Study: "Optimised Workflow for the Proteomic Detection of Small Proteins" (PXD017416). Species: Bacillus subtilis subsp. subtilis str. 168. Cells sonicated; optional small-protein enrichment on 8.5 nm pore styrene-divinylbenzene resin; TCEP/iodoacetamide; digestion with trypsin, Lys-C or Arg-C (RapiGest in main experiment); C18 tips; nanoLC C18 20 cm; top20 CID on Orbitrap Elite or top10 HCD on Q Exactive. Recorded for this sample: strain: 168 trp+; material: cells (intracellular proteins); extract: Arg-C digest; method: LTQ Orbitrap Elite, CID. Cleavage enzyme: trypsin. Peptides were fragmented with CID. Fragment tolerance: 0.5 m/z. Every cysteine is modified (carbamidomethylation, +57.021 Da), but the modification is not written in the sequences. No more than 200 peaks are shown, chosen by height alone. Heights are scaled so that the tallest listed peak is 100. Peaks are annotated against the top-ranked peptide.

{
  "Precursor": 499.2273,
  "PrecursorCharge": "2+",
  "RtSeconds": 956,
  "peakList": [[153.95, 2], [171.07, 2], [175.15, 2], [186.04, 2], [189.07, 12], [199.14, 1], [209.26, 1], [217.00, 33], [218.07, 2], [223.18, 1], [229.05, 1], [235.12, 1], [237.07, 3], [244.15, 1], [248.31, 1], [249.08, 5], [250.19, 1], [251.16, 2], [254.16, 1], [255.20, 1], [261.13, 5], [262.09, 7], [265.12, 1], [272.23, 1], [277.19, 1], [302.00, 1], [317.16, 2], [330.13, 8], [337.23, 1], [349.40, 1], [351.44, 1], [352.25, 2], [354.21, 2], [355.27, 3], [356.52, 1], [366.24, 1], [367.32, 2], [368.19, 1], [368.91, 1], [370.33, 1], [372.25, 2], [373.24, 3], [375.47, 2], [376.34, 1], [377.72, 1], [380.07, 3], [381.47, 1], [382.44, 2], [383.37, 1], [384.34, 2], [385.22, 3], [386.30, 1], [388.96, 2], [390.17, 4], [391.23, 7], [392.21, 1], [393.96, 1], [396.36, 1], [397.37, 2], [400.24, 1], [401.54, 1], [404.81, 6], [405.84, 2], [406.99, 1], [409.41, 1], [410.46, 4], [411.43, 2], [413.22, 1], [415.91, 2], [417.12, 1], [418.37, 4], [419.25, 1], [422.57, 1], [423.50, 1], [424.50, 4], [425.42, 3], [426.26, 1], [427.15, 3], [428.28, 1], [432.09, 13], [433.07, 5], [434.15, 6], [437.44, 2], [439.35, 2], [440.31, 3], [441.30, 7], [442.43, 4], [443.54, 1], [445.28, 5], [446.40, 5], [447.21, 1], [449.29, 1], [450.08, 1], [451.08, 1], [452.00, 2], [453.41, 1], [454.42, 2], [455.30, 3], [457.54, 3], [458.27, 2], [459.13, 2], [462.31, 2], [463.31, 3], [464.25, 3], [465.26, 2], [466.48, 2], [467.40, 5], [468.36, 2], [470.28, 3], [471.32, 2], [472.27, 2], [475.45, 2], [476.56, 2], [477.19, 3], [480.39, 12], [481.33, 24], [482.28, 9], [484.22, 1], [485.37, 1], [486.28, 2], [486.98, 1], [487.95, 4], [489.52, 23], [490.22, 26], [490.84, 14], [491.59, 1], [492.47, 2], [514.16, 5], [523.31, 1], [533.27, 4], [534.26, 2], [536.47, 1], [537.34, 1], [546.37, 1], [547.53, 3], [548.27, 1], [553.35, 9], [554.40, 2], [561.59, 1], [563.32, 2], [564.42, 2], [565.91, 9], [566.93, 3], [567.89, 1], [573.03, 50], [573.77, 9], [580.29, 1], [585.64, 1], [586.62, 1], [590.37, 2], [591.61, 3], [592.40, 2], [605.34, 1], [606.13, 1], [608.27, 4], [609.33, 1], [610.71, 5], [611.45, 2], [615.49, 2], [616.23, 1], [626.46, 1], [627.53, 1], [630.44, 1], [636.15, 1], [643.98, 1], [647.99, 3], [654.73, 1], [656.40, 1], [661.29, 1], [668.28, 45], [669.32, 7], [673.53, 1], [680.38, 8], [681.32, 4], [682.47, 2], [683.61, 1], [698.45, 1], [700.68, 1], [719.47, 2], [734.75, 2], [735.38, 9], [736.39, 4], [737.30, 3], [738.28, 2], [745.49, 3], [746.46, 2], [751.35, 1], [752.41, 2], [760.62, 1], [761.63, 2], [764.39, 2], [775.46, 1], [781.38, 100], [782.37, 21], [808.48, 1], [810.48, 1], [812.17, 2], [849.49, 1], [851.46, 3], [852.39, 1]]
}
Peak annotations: y2 +NK (261.13), y3 +E (390.17), y4 +Y (553.35), y5 +D (668.28), y6 +I (781.38), b2 +SE (217.00), b3 +I (330.13), b4 +D (445.28), b5 +Y (608.27), b4-H2O (427.15), a2 (189.07), p-H2O²⁺ (490.22), y4 M+1 (554.40), b5 M+1 (609.33), y5 M+1 (669.32), y6 M+1 (782.37)
Proposed peptide: SEIDYENK
Chance of being right: 99%
Elemental formula: C42H64N10O18
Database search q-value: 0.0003
Source protein: Histidine--tRNA ligase (hisS, O32039)
Protein positions: 359-366
Taxon: Bacillus subtilis
Neutral mass: 996.440 Da
Termini: one end was not made by the enzyme